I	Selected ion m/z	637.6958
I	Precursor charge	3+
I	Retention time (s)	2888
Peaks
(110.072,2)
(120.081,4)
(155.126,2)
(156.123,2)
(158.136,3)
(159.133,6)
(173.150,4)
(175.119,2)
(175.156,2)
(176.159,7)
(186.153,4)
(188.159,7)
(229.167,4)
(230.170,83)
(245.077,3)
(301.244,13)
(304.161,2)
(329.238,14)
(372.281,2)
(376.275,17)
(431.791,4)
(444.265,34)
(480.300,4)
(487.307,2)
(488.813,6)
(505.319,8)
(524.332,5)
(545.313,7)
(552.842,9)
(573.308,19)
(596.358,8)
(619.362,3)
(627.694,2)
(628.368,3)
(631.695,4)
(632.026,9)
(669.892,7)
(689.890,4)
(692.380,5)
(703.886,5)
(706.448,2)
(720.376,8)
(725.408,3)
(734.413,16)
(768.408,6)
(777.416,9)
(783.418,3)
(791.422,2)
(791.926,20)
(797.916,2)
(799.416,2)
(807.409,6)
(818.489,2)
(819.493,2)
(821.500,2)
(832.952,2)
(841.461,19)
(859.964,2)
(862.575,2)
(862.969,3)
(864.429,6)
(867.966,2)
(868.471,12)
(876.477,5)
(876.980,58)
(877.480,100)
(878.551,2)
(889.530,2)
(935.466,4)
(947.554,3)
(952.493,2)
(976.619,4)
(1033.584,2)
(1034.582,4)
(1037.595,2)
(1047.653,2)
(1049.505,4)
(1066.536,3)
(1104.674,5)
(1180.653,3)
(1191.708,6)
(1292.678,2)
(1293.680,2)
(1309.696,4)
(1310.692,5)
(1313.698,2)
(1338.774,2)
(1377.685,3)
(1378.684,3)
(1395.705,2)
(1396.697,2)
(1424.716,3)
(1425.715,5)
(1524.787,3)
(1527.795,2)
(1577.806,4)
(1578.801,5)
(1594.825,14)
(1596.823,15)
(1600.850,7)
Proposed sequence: [+229.1629]-VDEFSGANK[+229.1629]EK[+229.1629]
Match confidence: firm, 99%
Modifications: a TMT 6/10/11-plex tag on the N-terminus, a TMT 6/10/11-plex tag on K9 and a TMT 6/10/11-plex tag on K11 | Theoretical neutral mass: 1910.0718 Da | Matched intensity: 48% | Protein match: Thioredoxin (TXN, O97508) | Residues: 86-96
Ions assigned:
mz,ion
120.081,imm. F
230.170,whole tag
301.244,a1
329.238,b1
376.275,y1
431.791,y3++
444.265,b2
480.300,y4-NH3++
487.307,y2-H2O
488.813,y4++
505.319,y2
524.332,y5++
545.313,a3
552.842,y6++
573.308,b3
596.358,y7++
631.695,precursor-H2O+++
632.026,precursor-NH3+++
669.892,y8++
692.380,a4
703.886,b9++
720.376,b4
725.408,y9-H2O++
734.413,y9++
768.408,b10++
783.418,y10-NH3++
791.926,y10++
807.409,b5
862.575,y3
864.429,b6
935.466,b7
976.619,y4
1047.653,y5
1049.505,b8
1104.674,y6
1191.708,y7
1338.774,y8

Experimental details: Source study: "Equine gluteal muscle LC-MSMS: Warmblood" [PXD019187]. Source species: Equus caballus. The sample: strain: Warmblood; material: gluteus medius muscle; mixed groups: myofibrillar myopathy and control horses in one TMT10 set; extract: RIPA buffer protein extract, tryptic peptides. The digestion used trypsin. Acquisition was done on Q Exactive HF.